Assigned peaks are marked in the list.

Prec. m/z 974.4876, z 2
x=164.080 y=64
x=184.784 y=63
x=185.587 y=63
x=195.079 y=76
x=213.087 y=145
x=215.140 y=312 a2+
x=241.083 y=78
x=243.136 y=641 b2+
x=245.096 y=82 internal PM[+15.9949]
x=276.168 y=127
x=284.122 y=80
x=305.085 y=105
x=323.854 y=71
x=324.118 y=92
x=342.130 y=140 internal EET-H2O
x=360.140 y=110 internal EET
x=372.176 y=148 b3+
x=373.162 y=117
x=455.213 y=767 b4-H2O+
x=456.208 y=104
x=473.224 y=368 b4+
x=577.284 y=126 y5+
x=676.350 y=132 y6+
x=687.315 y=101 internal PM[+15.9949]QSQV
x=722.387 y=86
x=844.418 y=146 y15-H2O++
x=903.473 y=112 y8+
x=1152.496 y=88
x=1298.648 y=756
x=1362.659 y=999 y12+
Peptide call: LEETIPM[+15.9949]QSQVVSVEDK
Conf.: probable
PTMs: oxidation on M7 | Chemical formula: C82H138N20O32S | Explained intensity: 66% | Cleavages seen: 7 of 16 | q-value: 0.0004 | Protein match: Importin-95 (SMACR_05454, A0A8S8ZI08) | Residues: 555-571 | Neutral mass: 1946.961 Da | Order taken from the database: L1-E2, P6-S9, Q10-V11, S13-K17

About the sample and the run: The sample material stems from Sordaria macrospora. The sample: genotype: wild type; medium: SWG medium. Peptides were generated by digestion with trypsin. Acquisition: HCD on Q Exactive HF.